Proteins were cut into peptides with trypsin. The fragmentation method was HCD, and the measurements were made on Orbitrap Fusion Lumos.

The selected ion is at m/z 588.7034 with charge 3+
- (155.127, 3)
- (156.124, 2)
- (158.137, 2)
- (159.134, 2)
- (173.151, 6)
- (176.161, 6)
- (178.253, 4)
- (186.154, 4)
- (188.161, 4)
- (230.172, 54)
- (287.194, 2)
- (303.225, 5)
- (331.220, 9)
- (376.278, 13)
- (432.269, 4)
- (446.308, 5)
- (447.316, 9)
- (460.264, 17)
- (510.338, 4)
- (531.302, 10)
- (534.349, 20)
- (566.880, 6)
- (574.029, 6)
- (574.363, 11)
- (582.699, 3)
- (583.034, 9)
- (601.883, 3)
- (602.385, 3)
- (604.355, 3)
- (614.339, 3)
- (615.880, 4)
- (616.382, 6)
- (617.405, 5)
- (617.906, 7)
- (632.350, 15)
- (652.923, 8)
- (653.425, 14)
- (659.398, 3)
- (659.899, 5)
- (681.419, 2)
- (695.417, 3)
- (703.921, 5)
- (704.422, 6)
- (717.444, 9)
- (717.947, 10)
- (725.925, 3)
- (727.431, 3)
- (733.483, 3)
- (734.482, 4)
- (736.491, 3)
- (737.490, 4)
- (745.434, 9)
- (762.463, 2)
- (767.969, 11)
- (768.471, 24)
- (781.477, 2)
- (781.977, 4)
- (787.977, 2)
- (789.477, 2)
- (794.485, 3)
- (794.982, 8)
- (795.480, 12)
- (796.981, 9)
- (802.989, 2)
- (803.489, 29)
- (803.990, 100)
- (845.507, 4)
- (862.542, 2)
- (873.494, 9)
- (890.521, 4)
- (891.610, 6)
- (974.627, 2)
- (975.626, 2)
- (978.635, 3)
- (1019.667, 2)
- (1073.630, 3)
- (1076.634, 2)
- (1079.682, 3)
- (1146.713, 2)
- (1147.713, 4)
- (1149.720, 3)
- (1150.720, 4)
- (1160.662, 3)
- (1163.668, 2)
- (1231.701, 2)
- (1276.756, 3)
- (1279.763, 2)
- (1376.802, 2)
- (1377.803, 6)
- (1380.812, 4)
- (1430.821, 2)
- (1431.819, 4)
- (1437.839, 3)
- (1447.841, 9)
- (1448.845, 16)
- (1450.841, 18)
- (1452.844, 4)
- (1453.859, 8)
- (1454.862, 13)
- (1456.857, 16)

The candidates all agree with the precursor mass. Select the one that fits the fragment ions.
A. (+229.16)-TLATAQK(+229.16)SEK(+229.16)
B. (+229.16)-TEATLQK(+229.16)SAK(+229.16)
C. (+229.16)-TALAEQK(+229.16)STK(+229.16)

B: (+229.16)-TEATLQK(+229.16)SAK(+229.16).

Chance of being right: 99%
Peak identities:
intact tag: 230.17
a1: 303.23
b1: 331.22
y1: 376.28
a2: 432.27
y4++: 446.31
y2: 447.32
b2: 460.26
y5++: 510.34
b3: 531.30
y3: 534.35
y6++: 566.88
prec-H2O+++: 582.70
prec-NH3+++: 583.03
a4: 604.36
b4-H2O: 614.34
b7++: 615.88
b7++ iso1: 616.38
y7++: 617.41
y7++ iso1: 617.91
b4: 632.35
y8++: 652.92
b8++: 659.40
b8++ iso1: 659.90
y9++: 717.44
y9++ iso1: 717.95
b5: 745.43
b6: 873.49
y4: 891.61
y5: 1019.67